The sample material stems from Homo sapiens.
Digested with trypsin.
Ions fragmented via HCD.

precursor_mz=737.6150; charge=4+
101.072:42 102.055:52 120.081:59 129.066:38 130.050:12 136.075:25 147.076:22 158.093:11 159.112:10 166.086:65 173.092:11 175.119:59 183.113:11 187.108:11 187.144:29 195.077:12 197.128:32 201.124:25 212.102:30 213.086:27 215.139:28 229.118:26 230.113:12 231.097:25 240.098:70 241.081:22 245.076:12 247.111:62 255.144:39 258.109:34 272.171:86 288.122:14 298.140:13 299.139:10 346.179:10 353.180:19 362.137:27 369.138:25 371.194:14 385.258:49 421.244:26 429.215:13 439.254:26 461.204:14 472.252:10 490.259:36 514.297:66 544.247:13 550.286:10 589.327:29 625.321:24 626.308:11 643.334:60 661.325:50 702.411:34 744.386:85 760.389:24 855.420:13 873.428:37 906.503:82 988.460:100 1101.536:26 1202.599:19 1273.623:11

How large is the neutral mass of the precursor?
Using (m/z − 1.00728) × 4, the mass is 2946.431 Da.

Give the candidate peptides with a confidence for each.
1. VM(ox)VDSLVEQEIQTSVATLDETEELPR	0.99

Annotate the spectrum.
| m/z | ion |
|---|---|
| 988.460 | y8+ |
| 272.171 | y2+ |
| 744.386 | y6+ |
| 240.098 | internal EQ-H2O |
| 514.297 | y4+ |
| 247.111 | b2+ |
| 643.334 | y5+ |
| 175.119 | y1+ |
| 102.055 | imm. E |
| 661.325 | b6+ |
| 385.258 | y3+ |
| 101.072 | imm. Q |
| 255.144 | y2-NH3+ |
| 873.428 | y7+ |
| 258.109 | internal EQ |
| 197.128 | internal TL-H2O |
| 212.102 | internal QT-H2O |
| 187.144 | internal TL-CO |
| 215.139 | internal TL |
| 213.086 | internal ET-H2O |
| 362.137 | internal M(ox)VD |
| 229.118 | internal VE |
| 1101.536 | y9+ |
| 231.097 | internal ET |
| 201.124 | internal SL |
| 760.389 | b7+ |
| 353.180 | internal QEI-H2O |
| 1202.599 | y10+ |
| 371.194 | internal QEI |
| 461.204 | b4+ |
| 855.420 | y7-H2O+ |
| 245.076 | internal DE |
| 230.113 | internal QT |
| 173.092 | internal AT |
| 1273.623 | y11+ |
| 187.108 | internal SV |
| 158.093 | y1-NH3+ |
| 626.308 | y5-NH3+ |
| 183.113 | b2-CH4SO+ |
| 346.179 | b3+ |
| 159.112 | internal SV-CO |

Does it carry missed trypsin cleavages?
None present.

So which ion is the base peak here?
Assignment for m/z 988.460: y8+, i.e. the last 8 residues (DETEELPR), charge 1+.

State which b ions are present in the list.
b2, b3, b4, b6 and b7.

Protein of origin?
Nuclear pore complex protein Nup107 (NUP107, P57740), residues 455 to 480.